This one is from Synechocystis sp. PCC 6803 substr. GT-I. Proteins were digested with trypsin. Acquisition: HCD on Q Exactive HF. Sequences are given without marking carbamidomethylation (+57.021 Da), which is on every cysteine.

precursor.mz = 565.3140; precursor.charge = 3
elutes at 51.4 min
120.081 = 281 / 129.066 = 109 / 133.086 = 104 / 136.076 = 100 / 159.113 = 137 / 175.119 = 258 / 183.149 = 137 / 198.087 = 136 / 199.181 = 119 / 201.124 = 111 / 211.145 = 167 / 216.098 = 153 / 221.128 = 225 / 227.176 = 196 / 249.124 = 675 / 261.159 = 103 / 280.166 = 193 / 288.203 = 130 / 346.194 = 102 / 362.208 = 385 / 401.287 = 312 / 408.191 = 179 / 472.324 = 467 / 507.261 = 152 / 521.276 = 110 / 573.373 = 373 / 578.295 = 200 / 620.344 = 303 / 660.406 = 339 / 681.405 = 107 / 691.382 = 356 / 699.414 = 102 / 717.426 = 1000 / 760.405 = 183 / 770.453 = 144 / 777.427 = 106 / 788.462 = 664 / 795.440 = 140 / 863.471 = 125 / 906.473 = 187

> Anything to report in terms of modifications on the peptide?
No modifications to list.

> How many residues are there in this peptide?
16 amino acid residues.

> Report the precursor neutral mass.
1692.920 Da, obtained as 3 × (m/z − 1.00728).

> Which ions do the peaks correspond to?
175.119 y1 +R | 288.203 y2 +I | 401.287 y3 +L | 472.324 y4 +A | 573.373 y5 +T | 660.406 y6 +S | 717.426 y7 +G | 788.462 y8 +A | 211.145 b2 +LP | 521.276 b4 +FY | 620.344 b5 +V | 691.382 b6 +A | 906.473 b8 +SQ | 699.414 y7-H2O | 770.453 y8-H2O | 760.405 b7-H2O | 183.149 a2 | 129.066 internal-AG | 198.087 internal-SQ-H2O | 199.181 internal-LI-CO | 216.098 internal-SQ | 227.176 internal-LI | 408.191 internal-PFY | 507.261 internal-PFYV | 578.295 internal-PFYVA | 120.081 imm F | 136.076 imm Y

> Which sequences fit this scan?
LPFYVASQAGSTALIR (0.99)

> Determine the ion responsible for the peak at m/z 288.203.
The ion y2 accounts for m/z 288.203: the last 2 residues (IR), charge 1+.

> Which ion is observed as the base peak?
Identity of m/z 717.426: y7 - the last 7 residues (GSTALIR), charge 1+.